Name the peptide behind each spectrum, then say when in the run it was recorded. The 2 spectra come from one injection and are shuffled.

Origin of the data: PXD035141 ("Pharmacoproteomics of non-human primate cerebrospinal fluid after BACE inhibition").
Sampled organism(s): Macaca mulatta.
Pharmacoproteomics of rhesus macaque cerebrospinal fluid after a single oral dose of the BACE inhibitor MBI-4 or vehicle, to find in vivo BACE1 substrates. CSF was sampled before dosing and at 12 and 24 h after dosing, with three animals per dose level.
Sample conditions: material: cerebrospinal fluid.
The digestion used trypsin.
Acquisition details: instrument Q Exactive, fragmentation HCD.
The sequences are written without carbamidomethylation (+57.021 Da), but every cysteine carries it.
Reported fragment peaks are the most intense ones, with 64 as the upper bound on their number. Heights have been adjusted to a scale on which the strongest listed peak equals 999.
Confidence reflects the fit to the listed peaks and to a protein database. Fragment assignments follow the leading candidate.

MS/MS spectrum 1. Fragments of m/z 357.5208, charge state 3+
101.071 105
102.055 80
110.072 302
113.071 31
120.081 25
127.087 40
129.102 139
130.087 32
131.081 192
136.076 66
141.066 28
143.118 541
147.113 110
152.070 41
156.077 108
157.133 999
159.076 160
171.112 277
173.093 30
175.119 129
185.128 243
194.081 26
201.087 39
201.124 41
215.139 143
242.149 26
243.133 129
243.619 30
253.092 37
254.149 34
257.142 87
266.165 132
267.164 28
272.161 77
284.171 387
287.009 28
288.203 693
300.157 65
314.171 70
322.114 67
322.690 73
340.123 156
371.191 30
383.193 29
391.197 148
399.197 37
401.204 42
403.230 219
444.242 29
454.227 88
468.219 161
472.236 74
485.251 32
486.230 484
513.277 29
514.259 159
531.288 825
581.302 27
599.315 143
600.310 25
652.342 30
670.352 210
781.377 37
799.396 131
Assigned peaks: 102.055 (imm. E), 110.072 (imm. H), 129.102 (y1-H2O+), 130.087 (y1-NH3+), 131.081 (a2+), 141.066 (b2-H2O+), 147.113 (y1+), 159.076 (b2+), 243.619 (y4++), 254.149 (b3-H2O+), 272.161 (b3+), 284.171 (y2+), 300.157 (int. GLE), 314.171 (int. LEA), 322.114 (int. SN(+0.98)H-H2O), 340.123 (int. SN(+0.98)H), 371.191 (int. GLEA), 383.193 (b4-H2O+), 391.197 (y7-H2O++), 399.197 (y3+), 401.204 (b4+), 444.242 (a5+), 454.227 (b5-H2O+), 468.219 (y4-H2O+), 472.236 (b5+), 485.251 (y9++), 486.230 (y4+), 581.302 (y5-H2O+), 599.315 (y5+), 652.342 (y6-H2O+), 670.352 (y6+), 781.377 (y7-H2O+), 799.396 (y7+)
Leading candidate: TGLEAISN(+0.98)HK (99%)
Recorded at 33.4 min

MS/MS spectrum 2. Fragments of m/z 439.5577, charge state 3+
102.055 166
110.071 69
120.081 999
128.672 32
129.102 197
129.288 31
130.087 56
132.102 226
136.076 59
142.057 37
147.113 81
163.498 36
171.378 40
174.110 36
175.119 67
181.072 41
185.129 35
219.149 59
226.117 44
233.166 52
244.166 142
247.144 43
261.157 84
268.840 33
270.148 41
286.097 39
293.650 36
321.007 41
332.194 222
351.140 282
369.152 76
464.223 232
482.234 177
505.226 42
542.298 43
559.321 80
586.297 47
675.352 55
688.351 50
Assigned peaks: 102.055 (imm. E), 110.071 (imm. H), 120.081 (imm. F), 129.102 (y1-H2O+), 130.087 (y1-NH3+), 147.113 (y1+), 181.072 (b1+), 185.129 (int. LA), 261.157 (y2+), 332.194 (y3+), 351.140 (b3-H2O+), 369.152 (b3+), 464.223 (b4-H2O+), 482.234 (b4+), 542.298 (y5-NH3+), 559.321 (y5+)
Leading candidate: (+43.01)-HSTIFENLANK (90%)
Recorded at 94.2 min